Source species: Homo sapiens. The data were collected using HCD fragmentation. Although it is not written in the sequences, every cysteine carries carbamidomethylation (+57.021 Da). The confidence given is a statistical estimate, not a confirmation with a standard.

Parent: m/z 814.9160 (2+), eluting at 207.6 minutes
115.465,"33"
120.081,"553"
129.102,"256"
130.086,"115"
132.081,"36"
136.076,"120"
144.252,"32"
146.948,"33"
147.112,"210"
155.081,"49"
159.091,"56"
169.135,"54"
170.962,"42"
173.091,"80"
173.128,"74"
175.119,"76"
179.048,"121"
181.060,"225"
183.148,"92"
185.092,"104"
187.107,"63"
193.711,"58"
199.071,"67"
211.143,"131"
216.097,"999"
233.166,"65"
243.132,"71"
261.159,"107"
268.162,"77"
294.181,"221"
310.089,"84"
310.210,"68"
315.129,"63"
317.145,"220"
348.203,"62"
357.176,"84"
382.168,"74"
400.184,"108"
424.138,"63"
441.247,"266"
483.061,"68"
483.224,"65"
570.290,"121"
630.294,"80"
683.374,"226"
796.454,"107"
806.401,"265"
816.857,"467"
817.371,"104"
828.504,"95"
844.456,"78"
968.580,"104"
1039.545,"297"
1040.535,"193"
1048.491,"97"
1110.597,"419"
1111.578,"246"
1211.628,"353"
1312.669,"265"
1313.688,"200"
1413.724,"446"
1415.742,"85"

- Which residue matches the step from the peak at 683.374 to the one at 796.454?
  The distance between the peaks is 113.080, which fits the residue mass of leucine or isoleucine (L/I), 113.084.

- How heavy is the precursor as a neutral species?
  Mass (neutral) 1627.817 Da, computed as (m/z − 1.00728) × 2.

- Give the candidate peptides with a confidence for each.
  1. SQTTTADQLLEFFK - strong

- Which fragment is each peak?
  120.081 [immonium F], 129.102 [y1-H2O], 130.086 [y1-NH3], 147.112 [y1], 155.081 [TA-H2O internal], 173.091 [TA internal], 199.071 [b2-NH3], 216.097 [b2], 243.132 [LE internal], 294.181 [y2], 315.129 [ADQ internal], 317.145 [b3], 357.176 [DQL internal], 400.184 [b4-H2O], 441.247 [y3], 570.290 [y4], 683.374 [y5], 796.454 [y6], 806.401 [p-NH3^2], 1039.545 [y8], 1211.628 [y10], 1312.669 [y11], 1413.724 [y12]